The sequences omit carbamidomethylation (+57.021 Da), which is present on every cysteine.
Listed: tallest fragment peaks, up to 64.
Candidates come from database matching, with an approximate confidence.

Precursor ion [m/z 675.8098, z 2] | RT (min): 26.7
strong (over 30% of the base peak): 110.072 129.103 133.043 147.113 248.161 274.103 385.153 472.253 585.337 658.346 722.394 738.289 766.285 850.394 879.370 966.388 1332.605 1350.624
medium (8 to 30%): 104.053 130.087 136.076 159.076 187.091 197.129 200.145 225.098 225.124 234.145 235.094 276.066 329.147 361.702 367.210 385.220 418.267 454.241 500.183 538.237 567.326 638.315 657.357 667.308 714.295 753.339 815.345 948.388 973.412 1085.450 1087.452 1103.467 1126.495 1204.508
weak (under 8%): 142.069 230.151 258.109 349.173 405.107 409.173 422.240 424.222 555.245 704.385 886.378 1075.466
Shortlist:
#1 [Gln->pyro-Glu]-QLCDEHLSHTK | 99%
Mods: cyclisation to pyroglutamate on the N-terminus; Precursor error: +1.2 ppm; Share of listed intensity explained: 56%; Bond coverage: 9 of 10; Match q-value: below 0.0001; From protein: Transcription elongation factor GreA (greA, A0A0B7GV08); Position in protein: 52-62; Order not shown by the fragments: Q1-L2
Peak identities:
110.072: immonium H
129.103: y1-H2O
130.087: y1-NH3
133.043: immonium C(cam)
147.113: y1
197.129: a2
225.098: int SH
225.124: b2
230.151: y2-H2O
248.161: y2
276.066: int CD
361.702: y6 2+
367.210: y3-H2O
385.153: b3
385.220: y3
405.107: int CDE
454.241: y4-H2O
472.253: y4
500.183: b4
555.245: y9-NH3 2+
567.326: y5-H2O
585.337: y5
704.385: y6-H2O
722.394: y6
738.289: a6
766.285: b6
879.370: b7
948.388: b8-H2O
1075.466: a9
1085.450: b9-H2O
1103.467: b9
1126.495: y9
1204.508: b10
Looks chimeric with: MMNSATSYDSDK, 2+, precursor 675.27. Ions: y3 349.173, y6 714.295, y7 815.345, y8 886.378, y9 973.412, y10 1087.452

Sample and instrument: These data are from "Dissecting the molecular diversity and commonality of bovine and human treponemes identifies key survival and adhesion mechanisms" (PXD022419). The sample: organism: Treponema phagedenis; material: cell pellet. For digestion, trypsin was used. For these measurements the instrument was Q Exactive.